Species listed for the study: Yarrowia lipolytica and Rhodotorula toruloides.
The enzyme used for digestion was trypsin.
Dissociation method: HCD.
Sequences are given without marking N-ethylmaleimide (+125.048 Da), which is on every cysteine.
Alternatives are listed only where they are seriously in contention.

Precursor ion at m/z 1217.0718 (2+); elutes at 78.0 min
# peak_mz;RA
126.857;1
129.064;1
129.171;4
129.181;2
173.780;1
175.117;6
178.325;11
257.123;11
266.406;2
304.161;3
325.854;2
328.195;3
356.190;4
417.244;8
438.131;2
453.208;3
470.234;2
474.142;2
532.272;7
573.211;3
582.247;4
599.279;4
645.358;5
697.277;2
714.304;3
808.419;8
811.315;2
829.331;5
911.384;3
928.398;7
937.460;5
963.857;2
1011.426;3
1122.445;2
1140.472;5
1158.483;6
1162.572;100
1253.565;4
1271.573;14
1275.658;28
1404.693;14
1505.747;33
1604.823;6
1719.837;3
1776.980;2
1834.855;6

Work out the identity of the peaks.
- 175.12: y1 +R
- 304.16: y2 +E
- 417.24: y3 +L
- 532.27: y4 +D
- 645.36: y5 +L
- 808.42: y6 +Y
- 937.46: y7 +E
- 1162.57: y9 +PQ
- 1275.66: y10 +L
- 1404.69: y11 +E
- 1505.75: y12 +T
- 1604.82: y13 +V
- 1719.84: y14 +D
- 1834.86: y15 +D
- 129.06: b2 +AG
- 257.12: b3 +Q
- 356.19: b4 +V
- 470.23: b5 +N
- 599.28: b6 +E
- 714.30: b7 +D
- 829.33: b8 +D
- 928.40: b9 +V
- 1158.48: b11 +TE
- 1271.57: b12 +L
- 453.21: b5-NH3
- 582.25: b6-NH3
- 697.28: b7-NH3
- 811.32: b8-H2O
- 1011.43: b10-H2O
- 1140.47: b11-H2O
- 1253.57: b12-H2O
- 328.20: a4
- 474.14: internal NEDD

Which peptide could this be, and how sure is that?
{"AGQVNEDDVTELPQEYLDLER": 0.99}

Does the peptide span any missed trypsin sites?
It has none.

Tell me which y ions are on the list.
y1, y2, y3, y4, y5, y6, y7, y9, y10, y11, y12, y13, y14 and y15.

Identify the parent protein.
Cytoplasmic protein (AAT19DRAFT_16726, A0A2T0A457, Rhodotorula toruloides), residues 73 to 93 (shared; other genes: 1).

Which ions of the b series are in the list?
b2, b3, b4, b5, b6, b7, b8, b9, b11 and b12.